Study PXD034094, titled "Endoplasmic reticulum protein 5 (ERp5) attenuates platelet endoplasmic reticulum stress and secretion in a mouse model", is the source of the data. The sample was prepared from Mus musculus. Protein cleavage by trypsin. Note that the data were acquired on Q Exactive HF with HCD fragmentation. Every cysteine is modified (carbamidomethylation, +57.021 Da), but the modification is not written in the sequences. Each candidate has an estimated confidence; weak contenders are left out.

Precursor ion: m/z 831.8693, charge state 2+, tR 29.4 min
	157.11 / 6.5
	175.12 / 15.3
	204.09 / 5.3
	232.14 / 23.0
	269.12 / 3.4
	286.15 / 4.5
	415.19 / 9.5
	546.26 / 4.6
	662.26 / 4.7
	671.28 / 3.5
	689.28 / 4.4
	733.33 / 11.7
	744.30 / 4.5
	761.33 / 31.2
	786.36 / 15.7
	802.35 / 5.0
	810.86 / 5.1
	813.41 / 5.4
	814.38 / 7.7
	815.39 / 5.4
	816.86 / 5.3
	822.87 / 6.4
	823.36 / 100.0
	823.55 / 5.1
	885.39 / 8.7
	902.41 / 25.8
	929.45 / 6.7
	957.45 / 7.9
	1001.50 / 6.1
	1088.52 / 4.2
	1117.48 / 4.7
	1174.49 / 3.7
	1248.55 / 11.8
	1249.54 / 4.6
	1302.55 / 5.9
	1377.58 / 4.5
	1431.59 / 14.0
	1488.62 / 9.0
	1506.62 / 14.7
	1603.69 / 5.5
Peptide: REECSVPVCGQEGR
Est. probability: 99%
Calculated monoisotopic mass: 1661.7250 Da; Error: -0.6 ppm; Matched intensity: 84%; Bonds covered: 12 of 13; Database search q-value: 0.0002; Protein match: Prothrombin (F2, P19221); Position in protein: 179-192
Fragment matches:
y1-H2O+	157.11
y1+	175.12
y2+	232.14
b2-NH3+	269.12
b2+	286.15
b3+	415.19
y5+	546.26
b5+	662.26
internal PVCGQE	671.28
y6-NH3+	689.28
a6+	733.33
b6-NH3+	744.30
b6+	761.33
precursor-H2O++	822.87
precursor-NH3++	823.36
y8-NH3+	885.39
y8+	902.41
a8+	929.45
b8+	957.45
y9+	1001.50
y10+	1088.52
b9+	1117.48
b10+	1174.49
y11+	1248.55
b11+	1302.55
y12+	1377.58
b12+	1431.59
b13+	1488.62
y13+	1506.62